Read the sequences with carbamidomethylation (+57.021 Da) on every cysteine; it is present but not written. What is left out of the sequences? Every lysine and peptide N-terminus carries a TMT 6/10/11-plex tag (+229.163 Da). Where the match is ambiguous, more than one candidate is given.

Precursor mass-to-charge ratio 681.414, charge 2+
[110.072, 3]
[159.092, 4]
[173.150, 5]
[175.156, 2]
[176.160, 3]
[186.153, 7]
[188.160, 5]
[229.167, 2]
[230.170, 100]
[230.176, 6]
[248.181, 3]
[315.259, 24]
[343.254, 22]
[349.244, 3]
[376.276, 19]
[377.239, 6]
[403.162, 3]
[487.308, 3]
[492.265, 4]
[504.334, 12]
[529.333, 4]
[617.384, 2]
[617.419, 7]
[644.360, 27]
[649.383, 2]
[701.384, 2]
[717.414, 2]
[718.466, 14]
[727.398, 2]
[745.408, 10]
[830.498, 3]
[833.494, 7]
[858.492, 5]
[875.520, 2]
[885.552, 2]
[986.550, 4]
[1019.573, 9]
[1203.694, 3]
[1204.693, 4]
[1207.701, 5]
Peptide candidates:
1. IWDTLQK: 99%
Modified residues: only the fixed ones; Share of listed intensity explained: 79%; Protein: Leucine-rich PPR motif-containing protein, mitochondrial (LRPPRC, P42704); Position in protein: 149-155; Organism: Homo sapiens; Precursor neutral mass: 1360.813 Da; Stretches of unproven order: none
Fragment annotation: {"159.092": "imm(W)", "230.170": "intact tag", "315.259": "a1", "343.254": "b1", "376.276": "y1", "403.162": "internal WDT", "487.308": "y2-NH3", "504.334": "y2", "529.333": "b2", "617.419": "y3", "644.360": "b3", "717.414": "a4", "718.466": "y4", "727.398": "b4-H2O", "745.408": "b4", "830.498": "a5", "833.494": "y5", "858.492": "b5", "986.550": "b6", "1019.573": "y6"}

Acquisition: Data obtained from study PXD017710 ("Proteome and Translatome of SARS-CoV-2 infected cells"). The biological material was derived from Homo sapiens. Conditions of this sample: run type: fraction series; material: cells; fraction: 6. Protease used: trypsin. Instrument: Q Exactive HF, HCD.